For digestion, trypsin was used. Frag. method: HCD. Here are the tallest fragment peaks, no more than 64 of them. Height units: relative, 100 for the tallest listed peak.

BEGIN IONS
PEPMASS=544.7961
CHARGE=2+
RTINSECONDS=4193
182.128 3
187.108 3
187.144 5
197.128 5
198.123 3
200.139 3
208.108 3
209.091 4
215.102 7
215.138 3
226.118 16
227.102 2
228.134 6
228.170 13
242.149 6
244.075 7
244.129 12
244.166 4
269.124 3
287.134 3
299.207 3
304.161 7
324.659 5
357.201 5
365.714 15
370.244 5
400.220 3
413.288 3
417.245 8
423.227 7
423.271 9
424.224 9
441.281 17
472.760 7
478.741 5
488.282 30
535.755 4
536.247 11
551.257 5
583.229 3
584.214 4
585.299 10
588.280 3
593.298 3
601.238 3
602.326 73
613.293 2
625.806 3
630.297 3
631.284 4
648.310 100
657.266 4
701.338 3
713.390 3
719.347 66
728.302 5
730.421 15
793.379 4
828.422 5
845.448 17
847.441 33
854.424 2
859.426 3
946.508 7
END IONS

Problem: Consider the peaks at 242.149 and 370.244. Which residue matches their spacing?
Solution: The residue mass of lysine (K) is 128.095, which matches the gap of 128.095.

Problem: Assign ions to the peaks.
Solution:
y5: 551.257
y6: 648.310
y6++: 324.659
y7: 719.347
y8: 847.441
y8++: 424.224
y9: 946.508
b3: 242.149
b4: 370.244
b5: 441.281
y6-H2O: 630.297
y6-NH3: 631.284
y7-H2O: 701.338
b5-H2O: 423.271
a5: 413.288
KA internal: 200.139
APG internal: 226.118
VK internal: 228.170
AVK internal: 299.207

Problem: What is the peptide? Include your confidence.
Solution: AAVKAPGFGDR
P(correct): 99%

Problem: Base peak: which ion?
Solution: Identity of m/z 648.310: y6 - the last 6 residues (PGFGDR), charge 1+.

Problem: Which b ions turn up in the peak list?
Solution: b3, b4 and b5.